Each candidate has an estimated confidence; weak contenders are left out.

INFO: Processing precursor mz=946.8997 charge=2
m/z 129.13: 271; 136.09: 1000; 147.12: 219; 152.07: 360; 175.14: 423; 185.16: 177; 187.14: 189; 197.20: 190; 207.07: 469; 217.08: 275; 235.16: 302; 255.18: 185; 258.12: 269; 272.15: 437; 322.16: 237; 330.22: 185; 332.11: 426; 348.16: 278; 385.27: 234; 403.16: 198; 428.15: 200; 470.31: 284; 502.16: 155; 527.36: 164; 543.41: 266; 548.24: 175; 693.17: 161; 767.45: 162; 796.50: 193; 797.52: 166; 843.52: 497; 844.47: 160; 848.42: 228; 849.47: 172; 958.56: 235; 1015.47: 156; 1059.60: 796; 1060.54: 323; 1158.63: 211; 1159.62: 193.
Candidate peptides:
- SFSEDAVTDSSGS[+79.9663]GTLPR	70%
- SFSEDAVTDSS[+79.9663]GSGTLPR	20%
- SFSEDAVTDS[+79.9663]SGSGTLPR	5%
Same sequence; the site is what is uncertain.
From protein: Inverted formin-2 (Inf2, Q0GNC1)
Assigned peaks under the best match:
  175.14 y1
  207.07 a2
  217.08 b2-H2O
  235.16 b2
  255.18 y2-NH3
  272.15 y2
  322.16 b3
  385.27 y3
  543.41 y5
  548.24 b5-H2O
  767.45 y7
  843.52 y9-H3PO4
  844.47 y9-H3PO4 13C
  958.56 y10-H3PO4
  1059.60 y11-H3PO4
  1060.54 y11-H3PO4 13C
  1158.63 y12-H3PO4
  1159.62 y12-H3PO4 13C

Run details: The material is from Mus musculus. Measured on Orbitrap Fusion Lumos. Fragments were measured at unit resolution, so match them within 0.5 m/z.